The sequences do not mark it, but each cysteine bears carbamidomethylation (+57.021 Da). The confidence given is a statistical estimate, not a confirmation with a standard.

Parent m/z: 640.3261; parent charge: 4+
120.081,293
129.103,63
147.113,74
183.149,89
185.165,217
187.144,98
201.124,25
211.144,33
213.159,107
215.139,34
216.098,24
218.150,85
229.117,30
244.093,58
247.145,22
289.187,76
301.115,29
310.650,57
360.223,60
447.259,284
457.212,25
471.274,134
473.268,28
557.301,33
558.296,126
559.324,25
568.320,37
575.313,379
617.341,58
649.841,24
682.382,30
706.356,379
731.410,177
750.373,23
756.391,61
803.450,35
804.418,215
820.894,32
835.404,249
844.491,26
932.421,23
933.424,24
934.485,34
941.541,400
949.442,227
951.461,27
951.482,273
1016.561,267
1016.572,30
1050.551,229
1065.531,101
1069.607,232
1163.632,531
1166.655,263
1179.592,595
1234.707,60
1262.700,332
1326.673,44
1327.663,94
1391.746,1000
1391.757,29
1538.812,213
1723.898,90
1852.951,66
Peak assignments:
120.081,imm. F
129.103,y1-H2O+
147.113,y1+
185.165,a2+
201.124,y2-NH3+
213.159,b2+
216.098,QS internal
218.150,y2+
229.117,DI internal
244.093,NE internal
247.145,FV internal
289.187,y3+
360.223,y4+
447.259,y5+
473.268,b8++
557.301,y6-H2O+
558.296,y6-NH3+
575.313,y6+
706.356,y7+
750.373,y20+++
835.404,y8+
932.421,y9-NH3+
933.424,y9-NH3+ M+1
949.442,y9+
1016.561,b9+
1163.632,b10+
1234.707,a11+
1262.700,b11+
1391.746,b12+
1538.812,b13+
1723.898,b15+
1852.951,b16+
First choice: LVPNRHDIAFVEFANEMQSAAAK, very strong
PTMs: none | Theoretical neutral mass: 2557.2747 Da | Mass error: +0.2 ppm | Intensity explained: 60% | Bonds covered: 17 of 22 | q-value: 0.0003 | Precursor neutral mass: 2557.275 Da | Residues the ladder does not order: L1-V2, N4-I8

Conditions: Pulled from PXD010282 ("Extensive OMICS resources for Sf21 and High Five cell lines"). The study covers Spodoptera frugiperda and Trichoplusia ni. The proteins underwent trypsin digestion. Where isotope peaks gave a fragment's charge, it was converted to its singly charged m/z.